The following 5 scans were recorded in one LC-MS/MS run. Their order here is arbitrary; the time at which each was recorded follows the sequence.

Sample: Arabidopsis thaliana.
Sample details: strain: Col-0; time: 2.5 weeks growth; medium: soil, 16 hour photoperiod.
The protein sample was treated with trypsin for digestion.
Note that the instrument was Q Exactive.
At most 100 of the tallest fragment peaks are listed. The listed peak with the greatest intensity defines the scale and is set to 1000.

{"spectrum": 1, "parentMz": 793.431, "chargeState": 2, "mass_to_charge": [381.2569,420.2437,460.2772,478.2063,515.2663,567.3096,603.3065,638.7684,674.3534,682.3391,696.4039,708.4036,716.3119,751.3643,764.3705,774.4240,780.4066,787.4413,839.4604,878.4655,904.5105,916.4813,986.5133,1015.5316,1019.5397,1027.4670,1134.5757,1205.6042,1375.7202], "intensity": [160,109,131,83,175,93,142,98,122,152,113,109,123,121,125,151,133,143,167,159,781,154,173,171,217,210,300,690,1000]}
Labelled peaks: 460.2772 = y(4)+; 708.4036 = y(6)+; 904.5105 = y(8)+; 1019.5397 = y(9)+; 1134.5757 = y(10)+; 1205.6042 = y(11)+; 603.3065 = y(11)++; 1375.7202 = y(13)+; 381.2569 = b(4)+; 567.3096 = b(6)+; 682.3391 = b(7)+; 878.4655 = b(9)+
ID: PLGLADDPVTFAELK 0.99
Retention time: 42.3 min

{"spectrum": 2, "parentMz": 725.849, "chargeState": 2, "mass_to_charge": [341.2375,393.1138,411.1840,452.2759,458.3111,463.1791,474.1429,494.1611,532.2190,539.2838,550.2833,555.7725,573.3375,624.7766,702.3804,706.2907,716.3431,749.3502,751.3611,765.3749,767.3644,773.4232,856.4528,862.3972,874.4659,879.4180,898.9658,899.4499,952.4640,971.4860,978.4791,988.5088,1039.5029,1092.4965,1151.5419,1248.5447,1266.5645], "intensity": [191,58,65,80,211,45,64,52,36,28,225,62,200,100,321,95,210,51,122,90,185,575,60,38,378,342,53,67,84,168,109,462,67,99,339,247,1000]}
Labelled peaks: 458.3111 = y(4)+; 573.3375 = y(5)+; 702.3804 = y(6)+; 773.4232 = y(7)+; 874.4659 = y(8)+; 988.5088 = y(9)+; 1151.5419 = y(10)+; 1266.5645 = y(11)+; 856.4528 = y(8)-H2O+; 971.4860 = y(9)-NH3+; 1248.5447 = y(11)-H2O+; 624.7766 = y(11)-H2O++
ID: ALDM(diox)NTAEDAIVR 0.90
Retention time: 32.4 min

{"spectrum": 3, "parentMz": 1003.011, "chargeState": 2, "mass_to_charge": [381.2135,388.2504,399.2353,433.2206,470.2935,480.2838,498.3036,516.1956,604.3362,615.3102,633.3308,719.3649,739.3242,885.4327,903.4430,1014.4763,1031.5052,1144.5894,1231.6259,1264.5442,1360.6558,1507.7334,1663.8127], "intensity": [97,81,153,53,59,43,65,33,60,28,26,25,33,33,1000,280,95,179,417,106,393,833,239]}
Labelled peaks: 388.2504 = y(4)+; 604.3362 = y(6)+; 719.3649 = y(7)+; 903.4430 = y(9)+; 1031.5052 = y(10)+; 1144.5894 = y(11)+; 1231.6259 = y(12)+; 1360.6558 = y(13)+; 1507.7334 = y(14)+; 1663.8127 = y(16)+; 885.4327 = y(9)-H2O+; 1014.4763 = y(10)-NH3+; 381.2135 = b(4)-H2O+; 480.2838 = b(5)-H2O+; 516.1956 = int. PSDTD
ID: EVIGVFESLQPSDTDLGAK 0.99
Retention time: 41.9 min

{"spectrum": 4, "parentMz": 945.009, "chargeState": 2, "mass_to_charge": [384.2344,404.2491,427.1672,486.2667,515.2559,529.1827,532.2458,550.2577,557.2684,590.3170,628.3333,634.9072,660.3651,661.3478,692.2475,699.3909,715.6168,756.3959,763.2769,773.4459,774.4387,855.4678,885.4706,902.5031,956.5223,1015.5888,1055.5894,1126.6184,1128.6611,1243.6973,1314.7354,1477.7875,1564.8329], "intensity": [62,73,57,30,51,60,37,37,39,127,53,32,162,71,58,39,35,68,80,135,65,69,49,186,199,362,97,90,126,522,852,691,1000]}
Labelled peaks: 404.2491 = y(4)+; 590.3170 = y(6)+; 661.3478 = y(7)+; 774.4387 = y(8)+; 902.5031 = y(9)+; 1015.5888 = y(10)+; 1128.6611 = y(11)+; 1243.6973 = y(12)+; 1314.7354 = y(13)+; 1477.7875 = y(14)+; 1564.8329 = y(15)+; 885.4706 = y(9)-NH3+; 557.2684 = b(6)-H2O+
ID: GGPISYADIIQLAGQ(deam)SAVK 0.95
Retention time: 44.9 min

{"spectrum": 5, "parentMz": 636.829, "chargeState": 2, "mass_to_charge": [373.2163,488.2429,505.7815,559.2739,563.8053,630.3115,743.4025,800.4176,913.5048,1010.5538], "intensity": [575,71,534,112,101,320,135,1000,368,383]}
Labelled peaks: 559.2739 = y(5)+; 630.3115 = y(6)+; 743.4025 = y(7)+; 800.4176 = y(8)+; 913.5048 = y(9)+; 1010.5538 = y(10)+; 505.7815 = y(10)++
ID: FDPLGLAADPEK 0.99
Retention time: 38.8 min